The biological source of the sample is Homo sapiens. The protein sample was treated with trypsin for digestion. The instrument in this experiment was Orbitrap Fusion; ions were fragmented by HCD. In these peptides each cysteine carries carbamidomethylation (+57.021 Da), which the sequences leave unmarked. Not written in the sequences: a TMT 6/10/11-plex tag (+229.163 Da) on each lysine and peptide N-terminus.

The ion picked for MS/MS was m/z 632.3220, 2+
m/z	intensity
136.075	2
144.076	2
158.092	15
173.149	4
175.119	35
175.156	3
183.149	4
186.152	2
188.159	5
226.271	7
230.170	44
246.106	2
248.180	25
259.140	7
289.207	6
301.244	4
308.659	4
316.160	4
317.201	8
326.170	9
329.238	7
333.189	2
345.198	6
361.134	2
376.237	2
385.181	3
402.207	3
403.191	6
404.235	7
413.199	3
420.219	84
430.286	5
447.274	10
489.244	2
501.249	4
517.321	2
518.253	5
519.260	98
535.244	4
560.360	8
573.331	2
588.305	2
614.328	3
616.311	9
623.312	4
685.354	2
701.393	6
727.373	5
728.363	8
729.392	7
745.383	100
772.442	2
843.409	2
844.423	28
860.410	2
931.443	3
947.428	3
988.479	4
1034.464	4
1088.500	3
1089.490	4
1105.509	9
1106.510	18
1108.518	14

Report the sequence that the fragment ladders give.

The precursor at m/z 632.3220, charge 2+, has a neutral mass of 1262.629 Da.

y ladder from the C-terminus, baseline water + proton = 19.018:
y1 175.119: +156.101 = R
y3 333.189: +158.070 = a gap that may be A + S, or G + T (this step gives no order)
y4 420.219: +87.030 = S
y5 535.244: +115.025 = D
y7 745.383: +210.139 = a gap that may be L/I + P (this step gives no order)
y8 860.410: +115.027 = D
From: last y ion; to: whole peptide (MH+); difference: 403.23 = a gap consistent with S + S, after taking off the terminal +229.16

Series: b; read from: N-terminus; start: a proton (1.007):
b1 317.201: +316.194 = S with the terminal +229.16
b2 404.235: +87.034 = S
b3 519.260: +115.025 = D
b4 616.311: +97.051 = P
b5 729.392: +113.081 = L/I
b6 844.423: +115.031 = D
b8 988.479: +144.056 = a gap that may be G + S (this step gives no order)
Delta (MH+ - H2O - last b): 257.15 = a gap that may be R + T (this step gives no order)

The complement of y 333.189 lies 57.02 from b 988.479: G
The complement of y 175.119 lies 101.05 from b 988.479: T

Result: SSDPLDSGTR, 1262.631 Da (calculated). The ladders do not distinguish L from I.

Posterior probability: 99%
Peak identities: y1-NH3 158.09, y1 175.12, intact tag 230.17, internal SGT 246.11, y2-NH3 259.14, a1 289.21, y3-NH3 316.16, b1 317.20, internal DPL 326.17, y3 333.19, internal DSGT 361.13, a2 376.24, y4-H2O 402.21, y4-NH3 403.19, b2 404.24, internal SDPL 413.20, y4 420.22, b3-H2O 501.25, b3 519.26, y5 535.24, b4 616.31, precursor-H2O++ 623.31, y7-H2O 727.37, y7-NH3 728.36, b5 729.39, y7 745.38, b6 844.42, y8 860.41, b8 988.48